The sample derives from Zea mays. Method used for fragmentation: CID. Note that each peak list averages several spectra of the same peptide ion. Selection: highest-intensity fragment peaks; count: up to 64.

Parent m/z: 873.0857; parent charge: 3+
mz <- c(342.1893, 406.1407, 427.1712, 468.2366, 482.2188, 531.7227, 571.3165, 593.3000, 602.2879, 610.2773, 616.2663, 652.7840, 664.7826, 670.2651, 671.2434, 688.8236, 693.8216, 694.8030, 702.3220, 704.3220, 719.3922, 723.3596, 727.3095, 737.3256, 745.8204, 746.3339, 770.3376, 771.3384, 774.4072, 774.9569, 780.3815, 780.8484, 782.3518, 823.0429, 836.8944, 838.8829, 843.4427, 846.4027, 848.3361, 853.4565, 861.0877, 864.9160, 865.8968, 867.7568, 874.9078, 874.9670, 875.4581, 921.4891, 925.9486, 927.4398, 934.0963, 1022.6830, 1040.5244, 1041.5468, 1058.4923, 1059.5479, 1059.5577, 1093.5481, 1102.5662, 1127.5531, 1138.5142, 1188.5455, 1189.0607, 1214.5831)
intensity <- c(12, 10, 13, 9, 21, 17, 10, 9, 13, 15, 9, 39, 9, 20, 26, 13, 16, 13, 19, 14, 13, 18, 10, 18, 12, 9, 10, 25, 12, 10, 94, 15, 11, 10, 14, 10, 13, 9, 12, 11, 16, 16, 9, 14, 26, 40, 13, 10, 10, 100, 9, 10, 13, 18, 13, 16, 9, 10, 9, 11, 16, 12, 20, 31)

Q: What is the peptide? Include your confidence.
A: ELVC(cam)GLSHMYNVSSIFGIQN(deam)GYK (very strong)

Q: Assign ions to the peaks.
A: {"342.1893": "b3", "482.2188": "y4", "610.2773": "y5", "652.7840": "b11²⁺", "693.8216": "b12-NH3²⁺", "702.3220": "b12²⁺", "723.3596": "y6", "737.3256": "b13-NH3²⁺", "745.8204": "b13²⁺", "746.3339": "b13²⁺+i", "780.3815": "y7", "780.8484": "b14-NH3²⁺", "836.8944": "b15-H2O²⁺", "927.4398": "y8", "1040.5244": "y9", "1058.4923": "y19²⁺", "1127.5531": "y10", "1138.5142": "y20²⁺", "1214.5831": "y11"}

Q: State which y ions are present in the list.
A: y4, y5, y6, y7, y8, y9, y10, y11, y19 and y20.